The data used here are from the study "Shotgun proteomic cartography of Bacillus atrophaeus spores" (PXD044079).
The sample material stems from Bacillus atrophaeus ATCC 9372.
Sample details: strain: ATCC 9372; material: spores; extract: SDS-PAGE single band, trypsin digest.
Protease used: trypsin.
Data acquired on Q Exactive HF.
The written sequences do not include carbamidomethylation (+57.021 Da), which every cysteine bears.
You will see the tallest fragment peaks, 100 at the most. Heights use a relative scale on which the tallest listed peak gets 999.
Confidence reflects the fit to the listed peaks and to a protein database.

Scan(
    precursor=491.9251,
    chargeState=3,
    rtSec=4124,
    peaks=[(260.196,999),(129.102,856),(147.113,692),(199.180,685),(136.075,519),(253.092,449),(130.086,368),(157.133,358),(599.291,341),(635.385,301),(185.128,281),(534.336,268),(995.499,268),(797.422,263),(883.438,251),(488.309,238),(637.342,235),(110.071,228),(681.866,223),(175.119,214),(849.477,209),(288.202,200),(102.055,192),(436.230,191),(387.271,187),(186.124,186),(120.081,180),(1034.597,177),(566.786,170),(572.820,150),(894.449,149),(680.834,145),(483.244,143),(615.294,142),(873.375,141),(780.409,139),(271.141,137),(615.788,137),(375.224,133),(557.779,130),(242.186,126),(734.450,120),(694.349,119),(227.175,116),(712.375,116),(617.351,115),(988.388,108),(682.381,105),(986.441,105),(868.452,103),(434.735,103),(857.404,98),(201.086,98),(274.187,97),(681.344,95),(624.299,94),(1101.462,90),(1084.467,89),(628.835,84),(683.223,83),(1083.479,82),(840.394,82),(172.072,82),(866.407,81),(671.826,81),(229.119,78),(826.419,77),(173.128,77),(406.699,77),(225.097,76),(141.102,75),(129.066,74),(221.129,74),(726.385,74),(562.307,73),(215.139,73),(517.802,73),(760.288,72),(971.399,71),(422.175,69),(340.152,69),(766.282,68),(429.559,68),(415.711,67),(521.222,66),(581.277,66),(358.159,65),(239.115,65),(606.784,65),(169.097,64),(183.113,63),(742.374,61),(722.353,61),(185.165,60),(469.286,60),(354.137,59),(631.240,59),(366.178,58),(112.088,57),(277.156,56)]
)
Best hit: LIDHTNYELDIK, probability 99%
Modified residues: none; Chemical formula: C66H104N16O22; Calculated mass: 1472.7511 Da; Precursor mass error: +1.6 ppm; Matched intensity: 46%; Backbone bonds with an ion: 11 of 11; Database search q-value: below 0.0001; Protein match: Bifunctional cytochrome P450/NADPH--P450 reductase (BATR1942_01195, A0ABN3Z921); Protein positions: 426-437; Protein's organism: Bacillus atrophaeus; Precursor neutral mass: 1472.753 Da; Residues the ladder does not order: none
Peak assignments:
260.20,y2
129.10,y1-H2O
147.11,y1
199.18,a2
136.08,immonium Y
130.09,y1-NH3
995.50,y8
488.31,y4
110.07,immonium H
102.06,immonium E
566.79,y9 2+
894.45,y7
680.83,y11 2+
615.29,y10-H2O 2+
780.41,y6
615.79,y10-NH3 2+
375.22,y3
557.78,y9-H2O 2+
242.19,y2-H2O
694.35,b6
227.18,b2
617.35,y5
986.44,b8
857.40,b7
624.30,y10 2+
840.39,b7-NH3
671.83,y11-H2O 2+
562.31,b5-H2O
521.22,int YELD
358.16,int ELD
354.14,int DHT
366.18,int IDH
Apparently also in the isolation window: LAEQGKDVTFLVR, 3+, precursor 492.61. Ions: y1 175.12, b2 185.13, y2 274.19, y3 387.27, y4 534.34, y5 635.39, y6 734.45, b7 742.37, y7 849.48, y9 1034.60